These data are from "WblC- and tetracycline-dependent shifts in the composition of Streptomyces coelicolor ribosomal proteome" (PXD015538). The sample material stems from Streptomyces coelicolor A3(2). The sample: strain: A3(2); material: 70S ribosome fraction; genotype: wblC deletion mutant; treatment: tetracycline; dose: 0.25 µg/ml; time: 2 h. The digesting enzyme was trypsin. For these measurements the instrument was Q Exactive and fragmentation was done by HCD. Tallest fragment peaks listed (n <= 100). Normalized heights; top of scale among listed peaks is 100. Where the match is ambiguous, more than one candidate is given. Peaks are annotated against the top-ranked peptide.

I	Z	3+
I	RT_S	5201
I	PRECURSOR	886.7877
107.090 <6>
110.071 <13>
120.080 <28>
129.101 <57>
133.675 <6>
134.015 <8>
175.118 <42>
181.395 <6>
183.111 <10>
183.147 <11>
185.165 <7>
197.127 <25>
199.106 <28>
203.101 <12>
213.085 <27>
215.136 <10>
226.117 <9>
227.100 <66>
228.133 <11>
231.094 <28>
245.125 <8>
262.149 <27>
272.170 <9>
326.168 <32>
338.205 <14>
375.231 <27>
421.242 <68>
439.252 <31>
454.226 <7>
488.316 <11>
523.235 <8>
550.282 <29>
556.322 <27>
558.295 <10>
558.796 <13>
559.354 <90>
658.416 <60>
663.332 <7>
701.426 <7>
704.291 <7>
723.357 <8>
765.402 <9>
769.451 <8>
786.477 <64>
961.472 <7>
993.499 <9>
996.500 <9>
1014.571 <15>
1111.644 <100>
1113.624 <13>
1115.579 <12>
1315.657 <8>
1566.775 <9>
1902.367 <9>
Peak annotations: 175.118 is y1 | 262.149 is y2 | 375.231 is y3 | 488.316 is y4 | 559.354 is y5 | 658.416 is y6 | 786.477 is y7 | 1111.644 is y10 | 556.322 is y10^2 | 338.205 is b3 | 439.252 is b4 | 245.125 is y2-NH3 | 769.451 is y7-NH3 | 421.242 is b4-H2O | 550.282 is b5-H2O | 197.127 is a2 | 199.106 is internal PE-CO | 203.101 is internal TE-CO | 213.085 is internal TE-H2O | 215.136 is internal IT | 227.100 is internal PE | 228.133 is internal VQ | 231.094 is internal TE | 326.168 is internal PEV | 454.226 is internal PEVQ | 120.080 is imm. F
Ranking:
#1 [Gln->pyro-Glu]-QIITEFGTKEGDTGSPEVQVALLSR [very likely]
Theoretical neutral mass: 2657.3548 Da | Precursor error: -5.1 ppm | Intensity explained: 75% | Cleavages seen: 10 of 24 | Protein match: Small ribosomal subunit protein uS15 (rpsO, O86655) | Position in protein: 10-34 | Taxon: Streptomyces coelicolor